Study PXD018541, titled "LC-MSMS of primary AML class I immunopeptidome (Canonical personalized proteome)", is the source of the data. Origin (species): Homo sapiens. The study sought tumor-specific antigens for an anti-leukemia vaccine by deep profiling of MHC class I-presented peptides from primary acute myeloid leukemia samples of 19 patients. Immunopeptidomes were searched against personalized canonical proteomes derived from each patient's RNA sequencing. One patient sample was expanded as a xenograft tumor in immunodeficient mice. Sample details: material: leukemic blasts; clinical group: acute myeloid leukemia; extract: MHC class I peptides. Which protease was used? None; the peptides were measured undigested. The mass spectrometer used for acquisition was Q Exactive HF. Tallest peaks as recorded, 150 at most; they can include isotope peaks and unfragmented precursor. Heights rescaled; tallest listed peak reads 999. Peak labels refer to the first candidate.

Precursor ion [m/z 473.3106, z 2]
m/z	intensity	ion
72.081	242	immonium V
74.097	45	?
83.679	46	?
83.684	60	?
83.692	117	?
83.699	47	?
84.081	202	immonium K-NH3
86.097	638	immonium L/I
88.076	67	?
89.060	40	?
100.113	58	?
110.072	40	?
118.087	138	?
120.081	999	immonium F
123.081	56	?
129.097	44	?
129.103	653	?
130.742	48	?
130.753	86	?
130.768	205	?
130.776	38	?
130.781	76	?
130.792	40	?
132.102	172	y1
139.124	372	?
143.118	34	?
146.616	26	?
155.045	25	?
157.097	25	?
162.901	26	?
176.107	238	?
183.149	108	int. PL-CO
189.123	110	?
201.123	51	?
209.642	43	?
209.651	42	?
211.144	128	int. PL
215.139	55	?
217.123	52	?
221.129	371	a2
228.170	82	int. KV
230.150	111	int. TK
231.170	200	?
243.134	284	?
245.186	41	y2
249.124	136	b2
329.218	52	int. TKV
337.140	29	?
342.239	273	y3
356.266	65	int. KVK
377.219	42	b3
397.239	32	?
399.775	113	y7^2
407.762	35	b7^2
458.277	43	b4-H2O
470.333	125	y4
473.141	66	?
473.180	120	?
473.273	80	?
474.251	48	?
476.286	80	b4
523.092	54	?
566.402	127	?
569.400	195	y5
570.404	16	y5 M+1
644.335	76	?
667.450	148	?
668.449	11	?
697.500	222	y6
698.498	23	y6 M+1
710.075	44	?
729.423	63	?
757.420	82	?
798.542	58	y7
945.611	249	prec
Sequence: FTKVKPLL
Posterior probability: 99%
Theoretical neutral mass: 944.6059 Da | Bond coverage: 7 of 7 | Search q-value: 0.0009 | Measured neutral mass: 944.607 Da